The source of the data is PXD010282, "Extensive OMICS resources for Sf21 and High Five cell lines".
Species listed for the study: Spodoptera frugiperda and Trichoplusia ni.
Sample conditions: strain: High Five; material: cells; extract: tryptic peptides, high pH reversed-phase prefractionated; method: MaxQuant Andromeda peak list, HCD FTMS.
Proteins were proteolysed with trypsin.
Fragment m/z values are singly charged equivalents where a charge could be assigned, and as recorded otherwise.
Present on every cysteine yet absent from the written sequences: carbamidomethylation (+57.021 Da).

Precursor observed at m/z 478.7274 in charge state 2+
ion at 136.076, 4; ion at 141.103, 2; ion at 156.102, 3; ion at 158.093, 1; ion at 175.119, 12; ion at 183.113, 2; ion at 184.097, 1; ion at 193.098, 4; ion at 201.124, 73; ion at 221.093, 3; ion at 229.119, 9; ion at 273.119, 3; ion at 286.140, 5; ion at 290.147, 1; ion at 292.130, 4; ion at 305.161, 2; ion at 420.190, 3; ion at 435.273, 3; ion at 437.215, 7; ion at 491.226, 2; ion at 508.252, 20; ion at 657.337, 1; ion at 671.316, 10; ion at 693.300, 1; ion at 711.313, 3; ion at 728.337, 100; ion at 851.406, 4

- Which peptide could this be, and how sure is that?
  #1 DIGYAFDR - 0.99

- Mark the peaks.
  136.08 = imm. Y, 158.09 = y1-NH3+, 175.12 = y1+, 193.10 = internal GY-CO, 201.12 = a2+, 221.09 = internal GY, 229.12 = b2+, 273.12 = y2-NH3+, 286.14 = b3+, 290.15 = y2+, 292.13 = internal GYA, 420.19 = y3-NH3+, 437.22 = y3+, 491.23 = y4-NH3+, 508.25 = y4+, 671.32 = y5+, 711.31 = y6-NH3+, 728.34 = y6+

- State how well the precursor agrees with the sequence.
  Theory gives m/z 478.7272; the error is then +0.3 ppm.

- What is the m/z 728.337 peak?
  m/z 728.337 represents y6+, namely the last 6 residues (GYAFDR), charge 1+.